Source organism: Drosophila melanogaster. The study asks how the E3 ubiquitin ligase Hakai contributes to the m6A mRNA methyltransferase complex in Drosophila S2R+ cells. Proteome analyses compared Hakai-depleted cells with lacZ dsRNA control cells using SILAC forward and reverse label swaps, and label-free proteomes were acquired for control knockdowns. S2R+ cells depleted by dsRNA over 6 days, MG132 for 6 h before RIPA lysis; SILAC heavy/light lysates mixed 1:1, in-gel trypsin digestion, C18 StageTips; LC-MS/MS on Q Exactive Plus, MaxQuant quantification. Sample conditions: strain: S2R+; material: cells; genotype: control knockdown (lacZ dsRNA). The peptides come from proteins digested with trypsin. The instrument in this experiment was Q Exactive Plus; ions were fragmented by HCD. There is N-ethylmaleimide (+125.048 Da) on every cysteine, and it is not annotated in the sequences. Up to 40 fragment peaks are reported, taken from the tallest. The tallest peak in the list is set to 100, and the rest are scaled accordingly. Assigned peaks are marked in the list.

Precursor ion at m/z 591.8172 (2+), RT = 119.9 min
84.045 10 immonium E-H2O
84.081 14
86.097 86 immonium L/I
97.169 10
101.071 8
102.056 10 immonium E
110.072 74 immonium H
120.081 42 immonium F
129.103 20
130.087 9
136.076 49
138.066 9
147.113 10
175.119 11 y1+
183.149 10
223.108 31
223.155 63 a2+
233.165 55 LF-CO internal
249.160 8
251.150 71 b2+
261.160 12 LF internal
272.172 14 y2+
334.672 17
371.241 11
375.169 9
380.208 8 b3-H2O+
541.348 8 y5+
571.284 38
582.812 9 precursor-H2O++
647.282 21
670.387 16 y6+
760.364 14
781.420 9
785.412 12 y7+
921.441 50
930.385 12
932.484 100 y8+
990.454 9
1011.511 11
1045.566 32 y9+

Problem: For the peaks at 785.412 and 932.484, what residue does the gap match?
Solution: The gap is 147.072, which matches phenylalanine (F), residue mass 147.068.

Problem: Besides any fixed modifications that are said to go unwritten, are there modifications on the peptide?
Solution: No.

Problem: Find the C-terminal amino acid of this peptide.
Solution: Arginine, R.

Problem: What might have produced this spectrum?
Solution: HLFDEVIGPR
How sure: 0.99
Could also be: none found
Likely also present: ERDAVPITEIGSQCK [z=3] - 147.113 y1+ | 375.169 y2+ | 571.284 b5+ | 647.282 y5+ | 760.364 y6+ | 781.420 b7+ | 990.454 y8+ | 1011.511 b9+